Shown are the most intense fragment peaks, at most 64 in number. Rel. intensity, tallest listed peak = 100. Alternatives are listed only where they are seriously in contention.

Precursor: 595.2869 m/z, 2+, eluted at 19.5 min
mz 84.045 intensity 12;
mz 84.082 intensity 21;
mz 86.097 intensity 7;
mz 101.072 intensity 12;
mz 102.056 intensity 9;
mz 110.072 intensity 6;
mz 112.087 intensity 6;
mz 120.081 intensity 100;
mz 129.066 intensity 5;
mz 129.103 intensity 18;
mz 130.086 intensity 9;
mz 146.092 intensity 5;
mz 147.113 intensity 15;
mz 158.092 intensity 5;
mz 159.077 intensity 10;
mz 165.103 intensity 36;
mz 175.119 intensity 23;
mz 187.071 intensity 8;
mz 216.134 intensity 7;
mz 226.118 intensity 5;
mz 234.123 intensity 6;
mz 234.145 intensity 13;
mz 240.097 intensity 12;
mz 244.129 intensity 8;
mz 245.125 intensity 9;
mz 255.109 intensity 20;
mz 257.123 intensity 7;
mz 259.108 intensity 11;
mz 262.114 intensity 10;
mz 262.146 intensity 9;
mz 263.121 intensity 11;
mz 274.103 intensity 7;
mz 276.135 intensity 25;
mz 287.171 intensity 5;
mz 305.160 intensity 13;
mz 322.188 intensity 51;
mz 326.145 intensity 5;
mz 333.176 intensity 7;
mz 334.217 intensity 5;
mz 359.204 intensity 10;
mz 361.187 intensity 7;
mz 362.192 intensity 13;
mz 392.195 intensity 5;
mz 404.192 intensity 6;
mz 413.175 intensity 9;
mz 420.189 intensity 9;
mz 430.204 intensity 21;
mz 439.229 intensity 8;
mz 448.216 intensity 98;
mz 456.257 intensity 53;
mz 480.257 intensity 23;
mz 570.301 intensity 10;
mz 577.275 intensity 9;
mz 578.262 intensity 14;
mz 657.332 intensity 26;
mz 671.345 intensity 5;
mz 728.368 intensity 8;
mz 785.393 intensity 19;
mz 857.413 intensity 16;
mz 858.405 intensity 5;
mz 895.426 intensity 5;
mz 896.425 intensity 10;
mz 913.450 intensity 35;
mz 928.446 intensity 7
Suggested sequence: FQQQSNPPSR at M+1
Estimated probability: 0.90
Mods: none
Matched intensity: 39%
Bond coverage: 7 of 9
Source protein: Protein TANC1 (TANC1, Q9C0D5)
Protein's organism: Homo sapiens
Order not shown by the fragments: F1-Q2, P8-S9
Labelled peaks:
- imm(Q-NH3), 84.045
- imm(Q), 101.072
- imm(R-NH3), 112.087
- imm(F), 120.081
- y1-NH3+, 158.092
- y1+, 175.119
- y2-NH3+, 245.125
- int. QQ, 257.123
- b2-NH3+, 259.108
- b2+, 276.135
- y3+, 359.204
- b3+, 404.192
- y4-NH3+, 439.229
- y4+, 456.257
- y5+, 570.301
- y6+, 657.332
- y7+, 785.393
- y8-NH3+, 896.425
- y8+, 913.450

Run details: Sample from Homo sapiens. Sample details: material: cell line; strain: CAOV3. Proteins were subjected to digestion with trypsin. The fragments were produced by HCD.